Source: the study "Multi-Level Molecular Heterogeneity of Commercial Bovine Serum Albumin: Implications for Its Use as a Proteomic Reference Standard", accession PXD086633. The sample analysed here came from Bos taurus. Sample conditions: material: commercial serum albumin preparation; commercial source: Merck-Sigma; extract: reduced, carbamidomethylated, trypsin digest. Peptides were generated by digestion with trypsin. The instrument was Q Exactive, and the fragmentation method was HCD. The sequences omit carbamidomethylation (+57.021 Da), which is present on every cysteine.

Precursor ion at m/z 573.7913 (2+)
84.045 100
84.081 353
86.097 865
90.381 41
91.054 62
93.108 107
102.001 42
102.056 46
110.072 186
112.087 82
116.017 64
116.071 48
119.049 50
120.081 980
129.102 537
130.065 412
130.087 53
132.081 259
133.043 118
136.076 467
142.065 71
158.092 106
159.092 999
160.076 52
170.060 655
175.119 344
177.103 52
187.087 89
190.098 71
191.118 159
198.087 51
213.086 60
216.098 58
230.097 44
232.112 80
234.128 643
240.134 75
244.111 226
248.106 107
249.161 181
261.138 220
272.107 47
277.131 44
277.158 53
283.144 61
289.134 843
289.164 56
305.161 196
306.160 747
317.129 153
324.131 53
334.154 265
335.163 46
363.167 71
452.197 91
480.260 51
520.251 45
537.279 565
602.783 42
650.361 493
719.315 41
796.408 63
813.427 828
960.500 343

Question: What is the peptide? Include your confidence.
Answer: WFYIGSAFR
Posterior probability: 99%

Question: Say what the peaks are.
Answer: y1 175.12, y4 480.26, y5 537.28, y6 650.36, y7 813.43, y8 960.50, b2 334.15, y1-NH3 158.09, y2-NH3 305.16, y5-NH3 520.25, y7-NH3 796.41, a2 306.16, internal GSA-H2O 198.09, internal GSA 216.10, internal YI-CO 249.16, internal YI 277.16, internal GSAF 363.17, L/I immonium 86.10, R-NH3 immonium 112.09, F immonium 120.08, Y immonium 136.08, W immonium 159.09

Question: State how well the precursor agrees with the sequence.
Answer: By calculation the m/z is 573.7902, which means an error of +1.9 ppm.

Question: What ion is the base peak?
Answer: m/z 159.092, ion W immonium, the immonium ion of tryptophan.

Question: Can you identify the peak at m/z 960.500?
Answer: Peak at m/z 960.500, assigned y8: the last 8 residues (FYIGSAFR), charge 1+.